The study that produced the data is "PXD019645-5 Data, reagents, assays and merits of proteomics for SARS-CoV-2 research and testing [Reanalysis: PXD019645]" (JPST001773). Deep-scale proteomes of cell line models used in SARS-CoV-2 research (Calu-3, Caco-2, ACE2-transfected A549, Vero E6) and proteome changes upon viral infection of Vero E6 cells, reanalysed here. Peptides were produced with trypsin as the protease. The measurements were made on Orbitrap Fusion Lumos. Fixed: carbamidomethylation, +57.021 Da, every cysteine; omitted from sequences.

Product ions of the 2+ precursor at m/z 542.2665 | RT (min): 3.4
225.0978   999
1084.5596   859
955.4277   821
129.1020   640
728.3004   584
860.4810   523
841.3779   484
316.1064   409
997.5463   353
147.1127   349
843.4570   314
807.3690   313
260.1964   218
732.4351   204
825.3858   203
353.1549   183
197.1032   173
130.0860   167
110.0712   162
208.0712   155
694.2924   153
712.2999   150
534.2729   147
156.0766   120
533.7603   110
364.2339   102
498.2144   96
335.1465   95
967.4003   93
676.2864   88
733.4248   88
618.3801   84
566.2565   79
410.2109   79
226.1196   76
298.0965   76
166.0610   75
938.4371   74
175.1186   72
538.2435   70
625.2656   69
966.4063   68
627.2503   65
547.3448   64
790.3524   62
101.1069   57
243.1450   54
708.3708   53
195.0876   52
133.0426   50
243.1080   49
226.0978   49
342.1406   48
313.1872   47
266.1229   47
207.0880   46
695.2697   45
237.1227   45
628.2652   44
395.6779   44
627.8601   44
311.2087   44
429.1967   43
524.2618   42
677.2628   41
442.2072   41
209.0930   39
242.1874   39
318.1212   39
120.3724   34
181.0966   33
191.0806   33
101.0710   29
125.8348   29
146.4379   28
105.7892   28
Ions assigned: a1+ (101.1069), imm. C(cam) (133.0426), y1+ (175.1186), b2-NH3+ (226.1196), b2+ (243.1450), y2-NH3+ (318.1212), y2+ (335.1465), y3+ (498.2144), p-NH3++ (533.7603), y4+ (627.2503), y5+ (728.3004), y6+ (841.3779), y7+ (955.4277)
Suggested sequence: KNITEYCR, firm
Formula: C45H74N14O15S
Monoisotopic mass: 1082.5179 Da
Error: +0.5 ppm
Matched intensity: 22%
Residues the ladder does not order: none
Likely interfering peptide: SHQNASSIIK (2+), giving y1+ (147.1127), b2+ (225.0978), y2+ (260.1964), b3+ (353.1549), y5+ (547.3448), y6+ (618.3801), b6+ (625.2656), b7+ (712.2999), b8+ (825.3858), y8+ (860.4810)